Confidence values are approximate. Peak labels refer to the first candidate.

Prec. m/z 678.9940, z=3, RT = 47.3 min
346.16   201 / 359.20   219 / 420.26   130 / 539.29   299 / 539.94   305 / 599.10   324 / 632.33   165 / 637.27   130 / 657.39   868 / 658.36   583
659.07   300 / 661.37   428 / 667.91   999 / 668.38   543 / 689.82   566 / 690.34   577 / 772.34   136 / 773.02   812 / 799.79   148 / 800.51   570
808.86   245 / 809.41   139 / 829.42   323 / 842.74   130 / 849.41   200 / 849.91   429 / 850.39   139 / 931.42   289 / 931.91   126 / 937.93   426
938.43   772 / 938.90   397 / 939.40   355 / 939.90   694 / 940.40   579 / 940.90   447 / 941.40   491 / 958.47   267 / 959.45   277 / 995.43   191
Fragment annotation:
657.39 y5
772.34 y6 +D
958.47 y8 +GE
808.86 y14^2
420.26 b1 +[TMTpro]-D
346.16 b3^2 +RD
632.33 b9^2
689.82 b10^2 +D
539.29 b7^2 or y14^3
849.41 b13^2 or a5
931.42 b6-17 or b14^2
Likeliest peptide: [TMTpro]-DRDVSAEGEDGYVYR
Reliability: 0.99
Modified residues: a TMTpro tag on the N-terminus; Elemental formula: C80[13C]7H132N22[15N]2O32; Calculated monoisotopic mass: 2033.9615 Da; Mass error: -0.7 ppm; Share of listed intensity explained: 22%; Cleavages seen: 5 of 14; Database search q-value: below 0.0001; Protein match: SgaA (KY5_0274, A0A291Q127); Position in protein: 274-288; Species: Streptomyces formicae

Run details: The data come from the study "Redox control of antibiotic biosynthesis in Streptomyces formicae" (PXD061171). The sample analysed here came from Streptomyces formicae. enzyme=trypsin. Fragmentation was carried out by CID, with Orbitrap Eclipse as the instrument. Fragments were measured at unit resolution, so match them within 0.5 m/z.